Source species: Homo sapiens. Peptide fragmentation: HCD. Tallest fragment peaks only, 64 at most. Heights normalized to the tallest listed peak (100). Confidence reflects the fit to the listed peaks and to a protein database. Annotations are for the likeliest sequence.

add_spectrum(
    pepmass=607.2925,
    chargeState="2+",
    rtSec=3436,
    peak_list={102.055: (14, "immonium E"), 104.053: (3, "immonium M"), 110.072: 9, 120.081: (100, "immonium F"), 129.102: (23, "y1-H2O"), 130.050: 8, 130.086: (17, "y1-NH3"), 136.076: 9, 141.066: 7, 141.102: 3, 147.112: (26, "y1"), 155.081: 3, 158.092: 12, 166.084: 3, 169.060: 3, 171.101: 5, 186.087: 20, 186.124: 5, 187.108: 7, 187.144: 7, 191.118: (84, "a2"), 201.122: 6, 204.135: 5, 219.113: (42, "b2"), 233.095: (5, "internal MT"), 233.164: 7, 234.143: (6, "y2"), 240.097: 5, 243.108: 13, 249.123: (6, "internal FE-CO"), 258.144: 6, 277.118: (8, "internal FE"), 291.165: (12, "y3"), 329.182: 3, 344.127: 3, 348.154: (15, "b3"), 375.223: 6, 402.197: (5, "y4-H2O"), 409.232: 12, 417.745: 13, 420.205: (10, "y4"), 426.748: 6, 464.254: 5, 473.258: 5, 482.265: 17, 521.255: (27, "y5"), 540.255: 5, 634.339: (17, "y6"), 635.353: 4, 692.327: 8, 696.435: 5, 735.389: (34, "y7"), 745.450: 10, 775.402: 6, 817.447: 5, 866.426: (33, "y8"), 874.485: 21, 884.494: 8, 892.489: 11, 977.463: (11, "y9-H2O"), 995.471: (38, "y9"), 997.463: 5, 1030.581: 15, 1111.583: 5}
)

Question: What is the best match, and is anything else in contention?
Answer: {"AFEMTLTEGSK": 0.99}

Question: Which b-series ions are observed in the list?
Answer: b2 and b3.